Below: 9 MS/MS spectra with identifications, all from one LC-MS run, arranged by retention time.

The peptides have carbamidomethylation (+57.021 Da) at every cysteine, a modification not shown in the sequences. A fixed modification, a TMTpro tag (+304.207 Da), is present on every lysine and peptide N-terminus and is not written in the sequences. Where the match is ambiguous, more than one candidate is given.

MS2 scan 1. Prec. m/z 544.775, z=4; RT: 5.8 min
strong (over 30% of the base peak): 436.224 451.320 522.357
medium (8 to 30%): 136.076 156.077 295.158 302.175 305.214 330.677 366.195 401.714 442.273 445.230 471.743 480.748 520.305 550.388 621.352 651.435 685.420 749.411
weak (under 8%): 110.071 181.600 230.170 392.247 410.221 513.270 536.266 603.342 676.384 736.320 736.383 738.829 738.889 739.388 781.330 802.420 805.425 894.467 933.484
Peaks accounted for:
110.07	H immonium
136.08	Y immonium
295.16	b2++
305.21	tag ion
330.68	b3++
366.20	b4++
401.71	b5++
436.22	b6-H2O++
442.27	b1
445.23	b6++
451.32	y1
471.74	b7-H2O++
480.75	b7++
522.36	y2
536.27	b8-H2O++
685.42	y3
802.42	b5
Top hit: HM(ox)AAASAECQNYAK [very high]
Molecular formula: C79[13C]14H148N22[15N]4O29S2
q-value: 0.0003

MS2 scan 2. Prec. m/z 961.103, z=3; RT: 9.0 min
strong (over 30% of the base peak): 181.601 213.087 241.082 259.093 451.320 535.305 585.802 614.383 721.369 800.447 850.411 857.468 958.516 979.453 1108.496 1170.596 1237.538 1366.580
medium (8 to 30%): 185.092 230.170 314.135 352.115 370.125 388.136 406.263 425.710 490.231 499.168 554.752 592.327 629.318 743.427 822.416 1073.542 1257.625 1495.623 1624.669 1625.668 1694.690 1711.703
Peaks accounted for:
185.09	internal-SP
213.09	internal-PD
241.08	internal-EE-H2O
259.09	internal-EE
314.14	internal-ESP
370.13	internal-EEE-H2O
388.14	internal-EEE
406.26	b1
451.32	y1
535.31	b2
585.80	y8++
592.33	b3
614.38	y2
629.32	y9++
721.37	b4
743.43	y3
800.45	y4
822.42	a5
850.41	b5
857.47	y5
958.52	y6
979.45	b6
1073.54	y7
1108.50	b7
1170.60	y8
1237.54	b8
1257.63	y9
1366.58	b9
1495.62	b10
1624.67	b11
1625.67	b11 M+1
1711.70	b12
Top hit: TEGEEEEEEEESPDTGGEYK [very high]
Molecular formula: C107[13C]14H183N23[15N]4O53
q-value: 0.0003

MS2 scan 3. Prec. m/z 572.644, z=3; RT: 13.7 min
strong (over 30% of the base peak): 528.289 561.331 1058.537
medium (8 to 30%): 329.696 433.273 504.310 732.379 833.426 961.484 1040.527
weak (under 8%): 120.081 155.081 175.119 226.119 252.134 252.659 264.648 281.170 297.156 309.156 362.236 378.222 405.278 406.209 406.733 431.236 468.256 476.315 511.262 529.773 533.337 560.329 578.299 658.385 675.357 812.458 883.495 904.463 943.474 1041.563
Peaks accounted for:
120.08	F immonium
155.08	internal-GP
175.12	y1
226.12	internal-AGP
252.13	internal-GPP
264.65	y6++
297.16	internal-AAGP
309.16	internal-GPPG
362.24	b1
405.28	a2
431.24	y5
433.27	b2
476.32	a3
504.31	b3
511.26	y6-NH3
528.29	y6
529.77	y12++
533.34	a4
561.33	b4
578.30	y13++
658.39	b5
675.36	y7
732.38	y8
812.46	b7
833.43	y9
883.50	b8
904.46	y10
943.47	y11-H2O
961.48	y11
1040.53	y12-H2O
1041.56	b10
1058.54	y12
Top hit: GAAGPPGATGFPGAAGR [very high]
Molecular formula: C69[13C]7H119N21[15N]2O22
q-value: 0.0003

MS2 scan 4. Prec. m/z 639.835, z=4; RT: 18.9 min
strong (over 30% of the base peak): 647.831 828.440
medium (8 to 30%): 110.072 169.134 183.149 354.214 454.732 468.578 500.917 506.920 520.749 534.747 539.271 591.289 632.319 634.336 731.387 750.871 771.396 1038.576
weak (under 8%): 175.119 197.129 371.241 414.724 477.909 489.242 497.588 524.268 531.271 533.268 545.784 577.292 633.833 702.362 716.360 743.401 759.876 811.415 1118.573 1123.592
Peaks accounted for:
110.07	H immonium
169.13	internal-PV-CO
175.12	y1
197.13	internal-PV
354.21	y3-NH3
371.24	y3
414.72	y7++
454.73	b5++
477.91	b9+++
506.92	b10+++
524.27	internal-HCLL
531.27	y4
534.75	b6++
539.27	b11+++
591.29	b7++
632.32	y5
634.34	b3
647.83	b8++
716.36	b9++
731.39	y6
743.40	a4
750.87	b10-H2O++
759.88	b10++
771.40	b4
811.42	y7-NH3
828.44	y7
1038.58	y9
Top hit: EAEHHCLLHSPIPVTCPVR [very high]
Molecular formula: C105[13C]7H179N31[15N]2O31S2
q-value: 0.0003

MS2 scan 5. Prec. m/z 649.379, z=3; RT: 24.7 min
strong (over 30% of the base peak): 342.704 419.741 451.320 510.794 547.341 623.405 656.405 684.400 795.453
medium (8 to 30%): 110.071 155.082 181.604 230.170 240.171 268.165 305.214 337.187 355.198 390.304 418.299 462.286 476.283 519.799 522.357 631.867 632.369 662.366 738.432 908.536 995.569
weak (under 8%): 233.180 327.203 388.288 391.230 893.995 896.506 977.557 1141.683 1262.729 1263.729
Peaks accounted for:
110.07	H immonium
155.08	internal-PG
268.17	internal-PGL
305.21	tag ion
342.70	b3++
355.20	internal-PGLS
390.30	a1
391.23	b4++
418.30	b1
419.74	b5++
451.32	y1
476.28	b6++
510.79	b7-H2O++
519.80	b7++
522.36	y2
547.34	b2
623.41	y3
631.87	y10++
632.37	y10++ M+1
656.41	a3
662.37	b10++
684.40	b3
738.43	y4
795.45	y5
908.54	y6
977.56	y7-H2O
995.57	y7
1262.73	y10
1263.73	y10 M+1
Top hit: IEHPGLSIGDTAK [very high]
Molecular formula: C74[13C]14H146N18[15N]4O26
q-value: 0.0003

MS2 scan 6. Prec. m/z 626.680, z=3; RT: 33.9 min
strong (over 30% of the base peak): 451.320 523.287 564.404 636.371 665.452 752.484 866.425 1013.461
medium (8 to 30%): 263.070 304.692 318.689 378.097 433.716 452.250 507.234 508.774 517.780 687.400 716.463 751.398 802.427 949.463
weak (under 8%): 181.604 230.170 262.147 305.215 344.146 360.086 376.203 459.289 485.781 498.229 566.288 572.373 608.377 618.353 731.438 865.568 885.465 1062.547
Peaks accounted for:
263.07	internal-DM(ox)
305.22	tag ion
344.15	internal-LDD
378.10	internal-DDM(ox)
451.32	y1
452.25	b1
459.29	b2-CH4SO
523.29	b2
564.40	y2
572.37	b3-CH4SO
608.38	a3
636.37	b3
665.45	y3
687.40	b4-CH4SO
751.40	b4
752.48	y4
802.43	b5-CH4SO
865.57	y5
866.43	b5
949.46	b6-CH4SO
1013.46	b6
1062.55	b7-CH4SO
Top hit: M(ox)ALDDM(ox)ISTLK [very high]
Molecular formula: C68[13C]14H142N14[15N]4O26S2
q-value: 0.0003

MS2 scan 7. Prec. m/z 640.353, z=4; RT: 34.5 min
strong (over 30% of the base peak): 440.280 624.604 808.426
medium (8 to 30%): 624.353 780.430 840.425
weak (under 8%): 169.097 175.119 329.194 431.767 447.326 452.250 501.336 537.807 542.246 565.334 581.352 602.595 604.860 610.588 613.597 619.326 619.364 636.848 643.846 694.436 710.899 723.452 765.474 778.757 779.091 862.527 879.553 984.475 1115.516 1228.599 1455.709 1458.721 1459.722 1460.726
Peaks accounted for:
169.10	internal-PA
175.12	y1
329.19	y3
431.77	y8-NH3++
440.28	y8++
452.25	b1
501.34	b2-CH4SO
542.25	internal-PDTLD
565.33	b2
581.35	y5-NH3
604.86	y11++
624.35	parent-CH4SO++++
624.60	parent-CH4SO++++ M+1
694.44	y6-NH3
710.90	y13++
765.47	y7-NH3
780.43	y14-NH3++
840.43	b12++
862.53	y8-NH3
879.55	y8
Top hit: M(ox)IMATNRPDTLDPALLRPGR [high]
Molecular formula: C103[13C]7H189N31[15N]2O32S2
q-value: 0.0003

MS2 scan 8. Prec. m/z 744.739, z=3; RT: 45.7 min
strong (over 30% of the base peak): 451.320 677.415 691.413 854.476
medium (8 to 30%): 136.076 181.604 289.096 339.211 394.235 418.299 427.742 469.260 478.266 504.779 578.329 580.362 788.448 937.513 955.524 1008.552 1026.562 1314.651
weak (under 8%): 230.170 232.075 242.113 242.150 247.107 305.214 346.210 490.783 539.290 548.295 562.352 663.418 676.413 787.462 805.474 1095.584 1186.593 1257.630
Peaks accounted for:
136.08	Y immonium
232.08	internal-AC
242.15	internal-IQ
289.10	internal-CAG
305.21	tag ion
339.21	y3++
394.24	y4-H2O++
418.30	b1
451.32	y1
562.35	y2-H2O
578.33	b2
580.36	y2
663.42	a3
677.42	y3
691.41	b3
787.46	y4-H2O
788.45	y4-NH3
805.47	y4
854.48	b4
937.51	b5-H2O
955.52	b5
1008.55	b6-H2O
1026.56	b6
1186.59	b7
1257.63	b8
1314.65	b9
Top hit: LCLYTACAGIQPEK [very high]
Molecular formula: C86[13C]14H164N20[15N]4O28S2
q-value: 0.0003

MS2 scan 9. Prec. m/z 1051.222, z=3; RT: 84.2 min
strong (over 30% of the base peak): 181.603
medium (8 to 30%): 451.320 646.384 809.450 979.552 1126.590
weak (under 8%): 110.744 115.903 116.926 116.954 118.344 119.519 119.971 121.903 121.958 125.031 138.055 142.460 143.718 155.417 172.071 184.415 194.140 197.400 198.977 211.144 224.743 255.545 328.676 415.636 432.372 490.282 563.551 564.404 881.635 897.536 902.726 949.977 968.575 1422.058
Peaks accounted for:
451.32	y1
564.40	y2
646.38	b4
809.45	b5
897.54	y5
968.58	y6
979.55	b7
1126.59	b8
Top hit: GQGVYLGM(ox)PGCLPAYDALAGEFIK [high]
Molecular formula: C131[13C]14H225N29[15N]4O40S2
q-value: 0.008

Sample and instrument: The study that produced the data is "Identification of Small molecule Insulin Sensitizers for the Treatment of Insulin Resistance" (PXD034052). Organism: Mus musculus. The study develops a luminescence-based high-throughput assay for GLUT4 translocation and identifies a small-molecule insulin sensitizer that acts through Unc119 proteins, independently of PPAR. Proteomics samples were TMTpro 16-plex labelled, pooled and fractionated, so each run holds a mix of conditions. Sample details: multiplex: pooled TMTpro-16plex channels of mixed experimental conditions. Digestion protease: trypsin. Setup: Orbitrap Eclipse, HCD.